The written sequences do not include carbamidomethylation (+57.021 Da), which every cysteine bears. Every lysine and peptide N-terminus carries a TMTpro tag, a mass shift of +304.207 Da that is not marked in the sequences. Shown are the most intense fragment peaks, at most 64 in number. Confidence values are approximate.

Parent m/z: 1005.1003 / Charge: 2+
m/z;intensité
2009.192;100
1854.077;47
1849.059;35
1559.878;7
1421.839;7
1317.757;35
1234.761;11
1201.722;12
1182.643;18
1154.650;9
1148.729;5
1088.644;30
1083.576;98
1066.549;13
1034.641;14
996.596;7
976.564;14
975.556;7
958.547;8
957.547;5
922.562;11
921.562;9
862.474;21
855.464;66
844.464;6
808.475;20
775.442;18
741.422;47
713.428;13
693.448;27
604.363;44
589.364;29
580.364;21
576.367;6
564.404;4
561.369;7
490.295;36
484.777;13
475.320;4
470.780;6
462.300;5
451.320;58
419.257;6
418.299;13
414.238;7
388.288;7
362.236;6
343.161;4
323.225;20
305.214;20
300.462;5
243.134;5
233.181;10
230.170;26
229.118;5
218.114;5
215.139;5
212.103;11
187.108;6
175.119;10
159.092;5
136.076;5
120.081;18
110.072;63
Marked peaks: y1+ +K at 451.320; y2+ +E at 580.364; y3+ +I at 693.448; y4+ +D at 808.475; y5+ +L at 921.562; y6+ +L at 1034.641; y8+ +SL at 1234.761; b1+ +G at 362.236; b2+ +Q at 490.295; b3+ +V at 589.364; b4+ +W at 775.442; b5+ +S at 862.474; b6+ +L at 975.556; b7+ +L at 1088.644; b8+ +L at 1201.722; b5-H2O+ at 844.464; b6-H2O+ at 957.547; a2+ at 462.300; a3+ at 561.369; p-NH3++ at 996.596; p+ at 2009.192; Imm-W at 159.092; cleaved tag at 305.214
Peptide: GQVWSLLLDIEK
Certainty: 0.99
PTMs: only the fixed ones
Formula: C81[13C]14H155N17[15N]4O25
Matched intensity: 39%
Protein: USP6 N-terminal-like protein (LOC103065989, A0A9F5IRU9)
Location: 106-117
Observed mass: 2008.186 Da

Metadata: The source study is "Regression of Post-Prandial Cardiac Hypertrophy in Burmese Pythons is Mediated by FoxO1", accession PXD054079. The sample under study is from Python bivittatus. Sample details: material: heart ventricle tissue; mixed: pooled feeding timepoints (TMT multiplex). Proteins were proteolysed with trypsin. Instrument for these spectra: Q Exactive HF-X. The peak lists were processed by MaxQuant, which moves fragments of known charge to their 1+ m/z.